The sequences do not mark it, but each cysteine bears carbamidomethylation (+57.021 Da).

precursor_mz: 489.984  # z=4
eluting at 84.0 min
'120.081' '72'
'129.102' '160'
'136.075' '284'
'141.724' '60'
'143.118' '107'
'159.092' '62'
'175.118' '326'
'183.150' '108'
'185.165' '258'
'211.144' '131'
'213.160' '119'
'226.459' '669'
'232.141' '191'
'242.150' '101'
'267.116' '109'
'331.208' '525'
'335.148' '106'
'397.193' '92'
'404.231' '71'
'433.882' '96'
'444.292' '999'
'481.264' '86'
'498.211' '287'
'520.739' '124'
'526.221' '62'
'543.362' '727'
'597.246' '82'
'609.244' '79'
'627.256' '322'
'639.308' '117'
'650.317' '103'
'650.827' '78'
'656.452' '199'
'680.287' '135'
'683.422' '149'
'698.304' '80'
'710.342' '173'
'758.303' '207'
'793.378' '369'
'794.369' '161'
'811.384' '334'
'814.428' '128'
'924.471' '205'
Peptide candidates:
- IQKLESDVSAQMEYCR (90%)
Formula: C81H133N23O29S2 | Calculated mass: 1955.9081 Da | Intensity explained: 18% | Bonds covered: 6 of 15 | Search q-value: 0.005 | From protein: Fibrinogen beta chain (FGB, P02675) | Taxon: Homo sapiens | Neutral mass: 1955.907 Da | Residues the ladder does not order: I1-Q2, K3-D7, V8-M12
Ions assigned:
* 175.118 = y1
* 335.148 = y2
* 498.211 = y3
* 627.256 = y4
* 242.150 = b2
* 814.428 = b7
* 609.244 = y4-H2O
* 136.075 = imm Y

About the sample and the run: The sample was prepared from Homo sapiens. Conditions of this sample: material: decellularized placental extracellular matrix. Proteins were proteolysed with trypsin. Measurements were performed with Orbitrap Exploris 480 as the instrument.